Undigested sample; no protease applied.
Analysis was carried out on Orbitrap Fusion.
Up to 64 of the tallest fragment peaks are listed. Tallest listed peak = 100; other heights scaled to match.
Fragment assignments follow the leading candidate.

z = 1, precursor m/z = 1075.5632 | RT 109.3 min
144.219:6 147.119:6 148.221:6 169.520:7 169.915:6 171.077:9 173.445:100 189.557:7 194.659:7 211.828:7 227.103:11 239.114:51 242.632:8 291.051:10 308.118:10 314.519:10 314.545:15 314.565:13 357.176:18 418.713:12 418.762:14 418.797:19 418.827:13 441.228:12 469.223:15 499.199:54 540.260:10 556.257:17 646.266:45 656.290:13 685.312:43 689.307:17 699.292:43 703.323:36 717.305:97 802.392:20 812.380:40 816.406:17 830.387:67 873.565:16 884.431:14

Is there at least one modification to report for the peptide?
No modifications to list.

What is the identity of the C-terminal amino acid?
Lysine (K).

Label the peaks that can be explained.
b2 239.114 | b4 499.199 | b5 646.266 | b6 717.305 | b7 830.387 | b6-18 699.292 | b7-18 812.380 | a6 689.307 | a7 802.392

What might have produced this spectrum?
HTMEFALVK
Estimated confidence: 0.99

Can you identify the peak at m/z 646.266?
The signal at m/z 646.266 is annotated b5: the first 5 residues (HTMEF), charge 1+.